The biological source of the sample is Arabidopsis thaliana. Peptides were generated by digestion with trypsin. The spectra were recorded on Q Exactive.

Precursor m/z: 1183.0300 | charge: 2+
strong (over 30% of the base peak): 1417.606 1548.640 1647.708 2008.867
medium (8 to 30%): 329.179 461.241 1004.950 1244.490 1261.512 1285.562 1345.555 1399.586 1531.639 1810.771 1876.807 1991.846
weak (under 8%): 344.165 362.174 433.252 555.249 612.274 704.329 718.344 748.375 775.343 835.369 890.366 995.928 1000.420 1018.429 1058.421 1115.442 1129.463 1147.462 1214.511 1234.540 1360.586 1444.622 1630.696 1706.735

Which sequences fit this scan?
GADIPTYVMGVNEQDYGHDVAN
Confidence in the match: 99%

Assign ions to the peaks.
int(PTY)	362.174
int(PTYV)	461.241
y5	555.249
y6	612.274
b7	718.344
y7	775.343
y8	890.366
y18-18^2	995.928
y9-18	1000.420
y18^2	1004.950
y9	1018.429
y10-18	1129.463
y10	1147.462
y11-17	1244.490
y11	1261.512
y12	1360.586
y13-18	1399.586
y13	1417.606
y14-17	1531.639
y14	1548.640
y15-17	1630.696
y15	1647.708
b17	1810.771
y18-17	1991.846
y18	2008.867

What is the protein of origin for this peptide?
Glyceraldehyde-3-phosphate dehydrogenase GAPB, chloroplastic (GAPB, P25857), residues 207 to 228 (not unique: other genes encoding it, 2).

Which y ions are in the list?
y5, y6, y7, y8, y9, y10, y11, y12, y13, y14, y15 and y18.